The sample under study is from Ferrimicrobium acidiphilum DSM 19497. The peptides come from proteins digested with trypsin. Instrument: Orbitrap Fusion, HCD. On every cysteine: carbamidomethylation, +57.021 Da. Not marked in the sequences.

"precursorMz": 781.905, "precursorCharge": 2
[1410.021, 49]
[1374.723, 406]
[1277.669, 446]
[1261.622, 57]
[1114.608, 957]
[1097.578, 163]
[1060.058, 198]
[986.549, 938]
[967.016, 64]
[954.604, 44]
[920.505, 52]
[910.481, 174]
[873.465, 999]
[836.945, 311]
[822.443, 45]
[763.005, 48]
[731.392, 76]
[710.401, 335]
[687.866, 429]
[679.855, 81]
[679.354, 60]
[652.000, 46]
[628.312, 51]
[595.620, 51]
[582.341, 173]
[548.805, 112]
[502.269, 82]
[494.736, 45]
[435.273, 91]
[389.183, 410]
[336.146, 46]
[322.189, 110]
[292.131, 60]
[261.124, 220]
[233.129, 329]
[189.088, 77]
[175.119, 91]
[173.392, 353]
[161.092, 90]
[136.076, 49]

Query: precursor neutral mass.
The value is 1561.795 Da, the product of (m/z − 1.00728) and 2.

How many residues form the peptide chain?
12 residues in total.

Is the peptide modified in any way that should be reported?
Negative.

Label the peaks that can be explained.
y1 +R (175.12); y2 +F (322.19); y3 +L (435.27); y4 +F (582.34); y5 +Q (710.40); y6 +Y (873.47); y7 +L (986.55); y8 +Q (1114.61); y9 +Y (1277.67); y10 +P (1374.72); y10^2 (687.87); b2 +TS (189.09); y8-NH3 (1097.58); y10-NH3^2 (679.35); a2 (161.09); int PY-CO (233.13); int PY (261.12); int YQ (292.13); int PYQ (389.18); int PYQL (502.27); imm Y (136.08); y10-NH3^2 13C (679.86)

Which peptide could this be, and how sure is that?
TSPYQLYQFLFR
ID confidence: 99%

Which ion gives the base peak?
m/z 873.465 is y6: the last 6 residues (YQFLFR), charge 1+.

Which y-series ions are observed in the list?
y1, y2, y3, y4, y5, y6, y7, y8, y9 and y10.

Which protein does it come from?
Tyrosine--tRNA ligase (tyrS1, A0A0D8FRA5), residues 244 to 255.